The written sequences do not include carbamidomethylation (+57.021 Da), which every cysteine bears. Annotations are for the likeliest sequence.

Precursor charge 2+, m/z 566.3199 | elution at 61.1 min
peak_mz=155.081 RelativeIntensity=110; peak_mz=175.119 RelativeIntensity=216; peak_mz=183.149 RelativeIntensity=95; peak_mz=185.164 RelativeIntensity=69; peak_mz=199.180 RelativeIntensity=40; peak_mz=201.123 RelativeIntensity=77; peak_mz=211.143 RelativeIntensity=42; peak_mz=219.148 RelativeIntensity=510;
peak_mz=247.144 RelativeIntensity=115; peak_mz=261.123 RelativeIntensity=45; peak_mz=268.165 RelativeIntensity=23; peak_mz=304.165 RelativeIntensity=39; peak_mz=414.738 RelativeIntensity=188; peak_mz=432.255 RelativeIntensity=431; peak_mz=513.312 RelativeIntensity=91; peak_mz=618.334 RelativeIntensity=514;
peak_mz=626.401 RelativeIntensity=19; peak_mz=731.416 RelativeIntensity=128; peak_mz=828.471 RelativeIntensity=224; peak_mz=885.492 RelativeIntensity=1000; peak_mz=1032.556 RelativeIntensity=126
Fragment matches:
* 885.492 = y8
* 618.334 = y5
* 219.148 = a2
* 432.255 = y4
* 828.471 = y7
* 175.119 = y1
* 414.738 = y7++
* 731.416 = y6
* 1032.556 = y9
* 247.144 = b2
* 155.081 = int GP
* 183.149 = int PL-CO
* 201.123 = int TV
* 211.143 = int PL
* 304.165 = b3
* 268.165 = int GPL
Best hit: VFGPLWGTVR, probability 99%
PTMs: none | Formula: C55H82N14O12 | Share of listed intensity explained: 94% | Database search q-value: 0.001 | Measured neutral mass: 1130.625 Da

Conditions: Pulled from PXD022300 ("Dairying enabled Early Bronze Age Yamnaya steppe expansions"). Recorded for this sample: organism: Homo sapiens; material: dental calculus (ancient). Protein digestion was performed with trypsin. Note that the instrument was Q Exactive HF.